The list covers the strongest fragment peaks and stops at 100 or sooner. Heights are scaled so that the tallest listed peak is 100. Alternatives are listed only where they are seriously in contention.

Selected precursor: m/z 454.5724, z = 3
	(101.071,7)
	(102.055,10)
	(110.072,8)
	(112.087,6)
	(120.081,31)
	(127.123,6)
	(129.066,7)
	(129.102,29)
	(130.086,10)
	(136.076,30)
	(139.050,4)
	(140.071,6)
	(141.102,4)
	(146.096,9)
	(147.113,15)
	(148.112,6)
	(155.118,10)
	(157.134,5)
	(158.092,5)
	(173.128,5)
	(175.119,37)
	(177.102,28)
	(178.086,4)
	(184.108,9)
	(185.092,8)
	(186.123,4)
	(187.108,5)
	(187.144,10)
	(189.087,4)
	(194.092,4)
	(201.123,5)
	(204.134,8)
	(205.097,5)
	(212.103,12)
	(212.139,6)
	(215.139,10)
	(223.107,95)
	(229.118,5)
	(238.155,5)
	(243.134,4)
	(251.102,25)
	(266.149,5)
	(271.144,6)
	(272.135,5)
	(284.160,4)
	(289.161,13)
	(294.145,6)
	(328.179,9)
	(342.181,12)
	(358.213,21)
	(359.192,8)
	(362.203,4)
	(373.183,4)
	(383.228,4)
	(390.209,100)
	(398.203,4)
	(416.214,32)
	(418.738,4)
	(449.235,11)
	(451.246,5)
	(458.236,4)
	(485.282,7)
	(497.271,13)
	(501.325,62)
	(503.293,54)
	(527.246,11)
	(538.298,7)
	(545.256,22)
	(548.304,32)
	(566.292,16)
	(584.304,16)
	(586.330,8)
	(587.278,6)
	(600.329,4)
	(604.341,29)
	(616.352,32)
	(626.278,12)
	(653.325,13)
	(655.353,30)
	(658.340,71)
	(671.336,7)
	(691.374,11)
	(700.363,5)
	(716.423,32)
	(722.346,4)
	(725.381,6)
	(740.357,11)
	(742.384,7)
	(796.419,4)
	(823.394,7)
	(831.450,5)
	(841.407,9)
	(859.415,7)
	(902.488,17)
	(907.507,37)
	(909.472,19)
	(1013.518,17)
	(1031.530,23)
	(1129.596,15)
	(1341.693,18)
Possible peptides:
1. [Delta:H(2)C(2)]-KLDGGSSSTLTNR (confidence 0.70)
Neutral mass: 1360.695 Da
Interpreted peaks: y3 = 390.21, y4 = 503.29, y1 = 175.12, y5 = 604.34, b6-H2O = 566.29, b6 = 584.30, b5 = 497.27, b7-H2O = 653.33, y2 = 289.16, y6 = 691.37, b8-H2O = 740.36, b1 = 155.12, b9-H2O = 841.41, y5-H2O = 586.33, y4-H2O = 485.28, b9 = 859.42, b7 = 671.34, R-NH3 immonium = 112.09, a1 = 127.12, y1-NH3 = 158.09, y2-NH3 = 272.14, b3 = 383.23, y3-NH3 = 373.18

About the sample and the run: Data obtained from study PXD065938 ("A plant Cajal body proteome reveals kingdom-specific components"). Taxon: Nicotiana benthamiana. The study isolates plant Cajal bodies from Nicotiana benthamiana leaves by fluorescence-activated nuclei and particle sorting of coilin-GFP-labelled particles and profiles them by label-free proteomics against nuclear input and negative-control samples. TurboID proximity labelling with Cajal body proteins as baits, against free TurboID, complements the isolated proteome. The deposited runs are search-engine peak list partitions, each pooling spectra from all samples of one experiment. The sample: material: leaf; extract: streptavidin-enriched biotinylated proteins; treatment: biotin labelling; method: Q Exactive HF, top7; pooled peak list. Digestion of the proteins employed trypsin. Fragment m/z values are singly charged equivalents where a charge could be assigned, and as recorded otherwise.